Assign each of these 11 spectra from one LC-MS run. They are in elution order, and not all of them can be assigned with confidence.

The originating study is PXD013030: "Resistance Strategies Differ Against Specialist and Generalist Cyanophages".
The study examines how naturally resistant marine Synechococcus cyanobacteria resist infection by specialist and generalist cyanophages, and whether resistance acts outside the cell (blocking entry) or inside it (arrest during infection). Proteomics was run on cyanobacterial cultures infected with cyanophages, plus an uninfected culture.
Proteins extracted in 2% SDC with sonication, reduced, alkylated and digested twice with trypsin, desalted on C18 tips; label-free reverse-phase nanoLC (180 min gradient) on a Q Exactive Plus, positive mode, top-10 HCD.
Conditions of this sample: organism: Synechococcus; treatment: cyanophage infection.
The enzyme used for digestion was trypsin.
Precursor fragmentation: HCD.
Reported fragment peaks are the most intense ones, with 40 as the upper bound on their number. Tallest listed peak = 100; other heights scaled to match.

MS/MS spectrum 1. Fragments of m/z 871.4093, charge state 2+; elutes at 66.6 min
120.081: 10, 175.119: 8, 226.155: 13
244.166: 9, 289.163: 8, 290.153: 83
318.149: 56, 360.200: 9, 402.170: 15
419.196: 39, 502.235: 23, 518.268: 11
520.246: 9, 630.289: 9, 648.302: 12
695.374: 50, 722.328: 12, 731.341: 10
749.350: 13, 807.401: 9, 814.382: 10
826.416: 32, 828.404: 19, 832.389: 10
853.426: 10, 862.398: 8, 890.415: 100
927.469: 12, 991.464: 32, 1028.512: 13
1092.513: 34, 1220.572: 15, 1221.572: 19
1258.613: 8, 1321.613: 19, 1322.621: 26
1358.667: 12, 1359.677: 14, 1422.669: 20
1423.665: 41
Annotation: no assignments
Proposed sequence: no reliable match

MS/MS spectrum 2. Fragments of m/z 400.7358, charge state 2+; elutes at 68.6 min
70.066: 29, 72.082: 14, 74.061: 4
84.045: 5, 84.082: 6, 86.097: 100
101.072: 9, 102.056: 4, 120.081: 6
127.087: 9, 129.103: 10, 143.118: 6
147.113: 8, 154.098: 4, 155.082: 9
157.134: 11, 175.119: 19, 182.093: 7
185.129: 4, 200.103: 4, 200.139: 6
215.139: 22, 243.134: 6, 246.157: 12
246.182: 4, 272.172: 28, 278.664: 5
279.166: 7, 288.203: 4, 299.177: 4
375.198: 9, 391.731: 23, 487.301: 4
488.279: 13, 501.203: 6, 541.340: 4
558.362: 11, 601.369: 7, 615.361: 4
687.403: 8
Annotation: {"y1 +R": 175.119, "y2 +A": 246.157, "y3 +E": 375.198, "y4 +L": 488.279, "y5 +I": 601.369, "b2 +QA": 200.103, "b2-H2O": 182.093, "a1": 101.072, "precursor-H2O^2+": 391.731, "internal AI-CO": 157.134, "internal AI": 185.129, "internal LE-CO": 215.139, "internal LE": 243.134, "E-H2O immonium": 84.045, "L/I immonium": 86.097, "E immonium": 102.056}
Proposed sequence: QAILEAR
Match confidence: medium, 80%

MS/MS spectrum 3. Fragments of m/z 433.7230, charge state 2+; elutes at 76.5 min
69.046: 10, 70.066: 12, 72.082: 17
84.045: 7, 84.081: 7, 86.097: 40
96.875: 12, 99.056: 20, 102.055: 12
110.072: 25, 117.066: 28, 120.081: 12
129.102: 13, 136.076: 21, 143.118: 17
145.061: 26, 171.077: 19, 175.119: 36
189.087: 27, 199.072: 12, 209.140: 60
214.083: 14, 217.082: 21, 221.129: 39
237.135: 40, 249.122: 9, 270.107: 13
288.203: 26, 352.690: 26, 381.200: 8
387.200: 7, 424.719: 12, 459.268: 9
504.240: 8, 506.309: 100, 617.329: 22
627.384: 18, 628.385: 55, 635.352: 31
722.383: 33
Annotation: {"y1 +R": 175.119, "y2 +I": 288.203, "y4 +AF": 506.309, "y5 +E": 635.352, "y6 +S": 722.383, "b2 +GS": 145.061, "y6-H2O^2+": 352.690, "b3-H2O": 214.083, "a2": 117.066, "precursor-H2O^2+": 424.719, "internal SE-CO": 189.087, "internal SE-H2O": 199.072, "internal SE": 217.082, "E-H2O immonium": 84.045, "L/I immonium": 86.097, "E immonium": 102.055, "F immonium": 120.081}
Proposed sequence: GSSEAFIR
Match confidence: fairly high, 85%
Mods: none
Precursor error: +2.4 ppm
Residues whose order the peaks leave open: G1-S2, A5-F6

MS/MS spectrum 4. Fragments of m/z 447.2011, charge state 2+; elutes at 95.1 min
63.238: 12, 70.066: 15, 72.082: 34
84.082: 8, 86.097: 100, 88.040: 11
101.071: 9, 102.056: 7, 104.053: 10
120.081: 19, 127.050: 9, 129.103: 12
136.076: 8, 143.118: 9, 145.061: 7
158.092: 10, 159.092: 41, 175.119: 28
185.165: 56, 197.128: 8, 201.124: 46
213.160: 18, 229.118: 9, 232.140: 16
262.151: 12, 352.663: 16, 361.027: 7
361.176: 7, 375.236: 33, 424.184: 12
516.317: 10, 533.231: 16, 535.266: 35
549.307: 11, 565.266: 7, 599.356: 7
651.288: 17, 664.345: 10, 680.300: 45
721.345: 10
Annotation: {"y1 +R": 175.119, "y2 +S": 262.151, "y3 +I": 375.236, "y4 +C(cam)": 535.266, "y5 +W": 721.345, "y5^2+": 361.176, "y1-NH3": 158.092, "y5-NH3^2+": 352.663, "a2": 145.061, "L/I immonium": 86.097, "D immonium": 88.040, "W immonium": 159.092}
Proposed sequence: GDWC(cam)ISR
Match confidence: fairly high, 90%
Mods: carbamidomethylation on C4
Precursor error: +1.7 ppm
Residues whose order the peaks leave open: G1-D2

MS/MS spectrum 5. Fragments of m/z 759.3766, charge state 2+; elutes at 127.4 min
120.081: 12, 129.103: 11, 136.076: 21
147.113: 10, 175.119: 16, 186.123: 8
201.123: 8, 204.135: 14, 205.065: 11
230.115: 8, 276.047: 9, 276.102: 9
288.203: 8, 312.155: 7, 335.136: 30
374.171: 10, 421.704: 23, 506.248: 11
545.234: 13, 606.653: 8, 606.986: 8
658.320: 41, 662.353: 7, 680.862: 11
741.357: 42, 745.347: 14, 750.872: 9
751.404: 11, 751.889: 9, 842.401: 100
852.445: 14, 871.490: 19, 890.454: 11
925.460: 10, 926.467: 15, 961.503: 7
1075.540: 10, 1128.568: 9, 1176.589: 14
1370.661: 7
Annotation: no assignments
Proposed sequence: not identified

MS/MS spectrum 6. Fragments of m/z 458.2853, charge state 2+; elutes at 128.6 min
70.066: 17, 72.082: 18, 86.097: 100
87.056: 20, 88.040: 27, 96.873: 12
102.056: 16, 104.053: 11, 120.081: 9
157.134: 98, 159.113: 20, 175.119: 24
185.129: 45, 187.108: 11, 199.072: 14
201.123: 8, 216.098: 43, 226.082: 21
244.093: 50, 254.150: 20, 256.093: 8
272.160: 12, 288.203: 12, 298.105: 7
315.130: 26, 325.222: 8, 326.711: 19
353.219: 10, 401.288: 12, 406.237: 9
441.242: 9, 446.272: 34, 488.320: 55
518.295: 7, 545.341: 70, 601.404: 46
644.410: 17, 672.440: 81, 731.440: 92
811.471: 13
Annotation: {"y1 +R": 175.119, "y2 +L": 288.203, "y4 +SA": 446.272, "y5 +V": 545.341, "y6 +V": 644.410, "y7 +S": 731.440, "b2 +AL": 185.129, "b3 +S": 272.160, "b3-H2O": 254.150, "b4-H2O": 353.219, "a2": 157.134, "internal SV-CO": 159.113, "internal SV": 187.108, "internal LS": 201.123, "V immonium": 72.082, "L/I immonium": 86.097}
Proposed sequence: ALSVVSALR
Match confidence: fairly high, 95%
Mods: none
Precursor error: +1.2 ppm
Residues whose order the peaks leave open: A1-L2, S6-A7
Probably co-isolated: NEALSLLR, 2+, precursor 458.27. Ions: b2 244.093, b3 315.130, y3 401.288, y4 488.320, y5 601.404, y6 672.440

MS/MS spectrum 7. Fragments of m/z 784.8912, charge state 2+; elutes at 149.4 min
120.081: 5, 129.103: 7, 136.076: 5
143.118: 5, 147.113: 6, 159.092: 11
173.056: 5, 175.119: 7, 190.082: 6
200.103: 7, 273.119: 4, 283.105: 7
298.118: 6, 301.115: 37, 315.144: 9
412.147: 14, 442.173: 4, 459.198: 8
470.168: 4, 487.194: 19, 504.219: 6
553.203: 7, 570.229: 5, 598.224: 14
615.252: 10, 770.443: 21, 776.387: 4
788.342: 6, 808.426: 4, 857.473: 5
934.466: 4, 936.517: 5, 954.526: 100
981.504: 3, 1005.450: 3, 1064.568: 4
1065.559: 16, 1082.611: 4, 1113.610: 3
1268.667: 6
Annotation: no assignments
Proposed sequence: unknown

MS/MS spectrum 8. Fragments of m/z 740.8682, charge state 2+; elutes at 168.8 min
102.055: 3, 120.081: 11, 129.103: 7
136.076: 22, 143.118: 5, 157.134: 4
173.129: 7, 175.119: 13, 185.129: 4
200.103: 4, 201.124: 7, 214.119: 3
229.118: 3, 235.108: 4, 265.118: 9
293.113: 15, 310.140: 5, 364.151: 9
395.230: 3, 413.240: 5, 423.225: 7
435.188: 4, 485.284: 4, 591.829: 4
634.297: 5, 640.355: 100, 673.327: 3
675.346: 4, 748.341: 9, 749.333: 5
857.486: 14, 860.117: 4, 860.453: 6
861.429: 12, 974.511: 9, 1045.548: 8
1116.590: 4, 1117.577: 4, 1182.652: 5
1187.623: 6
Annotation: no assignments
Proposed sequence: unidentified
A peptide near this m/z would explain some peaks: YEAAALLNAC(cam)LDR, 2+, precursor 740.37. Ions: y1 175.119, b2 293.113, b3 364.151, b4 435.188, y5 634.297, y6 748.341, y7 861.429, y8 974.511, y9 1045.548, y10 1116.590, y11 1187.623

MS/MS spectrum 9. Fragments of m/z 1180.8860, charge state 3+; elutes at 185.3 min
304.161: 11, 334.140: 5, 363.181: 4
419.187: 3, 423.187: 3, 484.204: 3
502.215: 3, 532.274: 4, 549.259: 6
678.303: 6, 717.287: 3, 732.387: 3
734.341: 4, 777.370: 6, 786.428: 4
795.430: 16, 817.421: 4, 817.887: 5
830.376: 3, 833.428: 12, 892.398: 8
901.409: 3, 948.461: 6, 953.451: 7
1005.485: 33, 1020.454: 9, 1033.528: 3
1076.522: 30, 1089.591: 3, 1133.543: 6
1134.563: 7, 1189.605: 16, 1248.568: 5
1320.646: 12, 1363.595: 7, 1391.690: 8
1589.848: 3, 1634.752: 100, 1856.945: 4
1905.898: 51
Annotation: no assignments
Proposed sequence: unassigned

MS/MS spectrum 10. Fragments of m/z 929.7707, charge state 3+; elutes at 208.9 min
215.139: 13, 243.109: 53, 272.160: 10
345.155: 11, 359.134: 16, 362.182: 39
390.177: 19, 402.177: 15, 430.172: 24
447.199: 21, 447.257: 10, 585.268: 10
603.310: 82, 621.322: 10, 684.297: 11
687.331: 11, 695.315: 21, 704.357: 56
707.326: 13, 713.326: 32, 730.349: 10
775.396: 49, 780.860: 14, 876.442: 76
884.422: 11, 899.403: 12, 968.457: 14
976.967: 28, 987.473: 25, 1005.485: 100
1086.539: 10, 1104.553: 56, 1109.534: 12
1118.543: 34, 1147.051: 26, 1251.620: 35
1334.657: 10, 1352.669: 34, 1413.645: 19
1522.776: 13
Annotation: no assignments
Proposed sequence: unassigned

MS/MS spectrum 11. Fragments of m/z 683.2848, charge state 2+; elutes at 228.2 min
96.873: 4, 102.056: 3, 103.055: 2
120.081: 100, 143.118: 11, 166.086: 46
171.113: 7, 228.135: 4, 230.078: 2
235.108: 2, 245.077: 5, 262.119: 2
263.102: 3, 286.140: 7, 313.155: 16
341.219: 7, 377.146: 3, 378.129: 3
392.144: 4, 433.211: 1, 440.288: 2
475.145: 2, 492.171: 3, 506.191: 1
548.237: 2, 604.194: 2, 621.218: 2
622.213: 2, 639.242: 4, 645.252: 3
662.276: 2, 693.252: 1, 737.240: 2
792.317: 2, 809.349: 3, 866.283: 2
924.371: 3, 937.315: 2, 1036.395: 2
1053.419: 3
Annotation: {"y1 +F": 166.086, "y2 +F": 313.155, "b2 +AV": 171.113, "b3 +D": 286.140, "b4 +F": 433.211, "b5 +D": 548.237, "b6 +N": 662.276, "b7 +F": 809.349, "b8 +D": 924.371, "b9 +E": 1053.419, "b6-NH3": 645.252, "b7-NH3": 792.317, "b9-NH3": 1036.395, "a2": 143.118, "internal DN": 230.078, "internal DF-CO": 235.108, "internal DE": 245.077, "internal NF": 262.119, "internal DF": 263.102, "internal FDN": 377.146, "internal DFD": 378.129, "internal FDE": 392.144, "internal DFDN": 492.171, "internal NFDE": 506.191, "E immonium": 102.056, "F immonium": 120.081}
Proposed sequence: AVDFDNFDEFF
Match confidence: high, 98%
Mods: none
Precursor error: -0.8 ppm
Residues whose order the peaks leave open: A1-V2